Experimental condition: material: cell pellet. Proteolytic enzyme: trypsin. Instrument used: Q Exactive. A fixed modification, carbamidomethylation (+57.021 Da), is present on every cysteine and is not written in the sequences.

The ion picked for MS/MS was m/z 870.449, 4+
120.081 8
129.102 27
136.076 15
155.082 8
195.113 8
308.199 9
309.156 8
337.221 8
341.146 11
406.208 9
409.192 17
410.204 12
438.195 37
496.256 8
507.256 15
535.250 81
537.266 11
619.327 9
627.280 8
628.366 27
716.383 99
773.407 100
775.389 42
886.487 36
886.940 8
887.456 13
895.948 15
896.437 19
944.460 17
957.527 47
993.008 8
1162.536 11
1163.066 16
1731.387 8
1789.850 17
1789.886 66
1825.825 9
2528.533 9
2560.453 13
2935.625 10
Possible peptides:
* KGLVTEPLKEYCEQNPPPNEVVAIGPPIMMK, probable
Modifications: only the fixed ones
Elemental formula: C155H252N38O46S3
Theoretical neutral mass: 3477.7710 Da
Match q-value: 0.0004
Protein match: Sulfide dehydrogenase subunit beta (sudB, A0A0B7GTU7)
Position in protein: 165-195
Observed mass: 3477.767 Da
Identified fragments: 129.102 y(1)-18, 136.076 Y immonium, 155.082 internal GP, 195.113 internal PP, 308.199 internal PPI, 309.156 internal NPP, 341.146 internal PNE, 406.208 internal NPPP, 409.192 y(3), 438.195 internal PPNE, 535.250 internal PPPNE, 537.266 internal PPNEV, 619.327 y(5), 628.366 b(6), 716.383 y(6), 773.407 y(7), 775.389 b(20)^3, 886.487 y(8), 886.940 b(15)-17^2, 957.527 y(9), 1789.886 b(15)